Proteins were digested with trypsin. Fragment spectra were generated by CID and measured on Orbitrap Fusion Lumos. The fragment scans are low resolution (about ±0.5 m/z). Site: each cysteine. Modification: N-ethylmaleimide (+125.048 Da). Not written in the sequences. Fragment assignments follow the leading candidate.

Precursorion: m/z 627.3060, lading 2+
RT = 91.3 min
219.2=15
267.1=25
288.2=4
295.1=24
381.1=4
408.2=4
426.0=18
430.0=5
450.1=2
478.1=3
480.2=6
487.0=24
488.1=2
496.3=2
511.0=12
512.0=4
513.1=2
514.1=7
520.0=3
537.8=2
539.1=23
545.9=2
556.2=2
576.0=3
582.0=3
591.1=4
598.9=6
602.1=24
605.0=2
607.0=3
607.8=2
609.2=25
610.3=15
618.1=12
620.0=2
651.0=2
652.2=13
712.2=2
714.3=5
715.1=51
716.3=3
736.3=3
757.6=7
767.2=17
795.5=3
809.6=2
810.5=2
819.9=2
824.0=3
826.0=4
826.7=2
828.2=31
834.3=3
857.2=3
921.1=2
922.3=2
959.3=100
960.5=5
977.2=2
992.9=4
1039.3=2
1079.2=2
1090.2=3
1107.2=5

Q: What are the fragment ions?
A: 267.1: a2, 295.1: b2, 426.0: b3, 430.0: y3, 480.2: y8^2, 487.0: y4, 488.1: y4 13C, 511.0: a4, 539.1: b4, 602.1: y5, 618.1: precursor-H2O^2, 652.2: b5, 715.1: y6, 716.3: y6 13C, 767.2: b6, 828.2: y7, 959.3: y8, 960.5: y8 13C, 1107.2: b9

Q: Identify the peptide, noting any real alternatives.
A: YMMILDGPWK (99%)

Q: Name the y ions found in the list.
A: y3, y4, y5, y6, y7 and y8.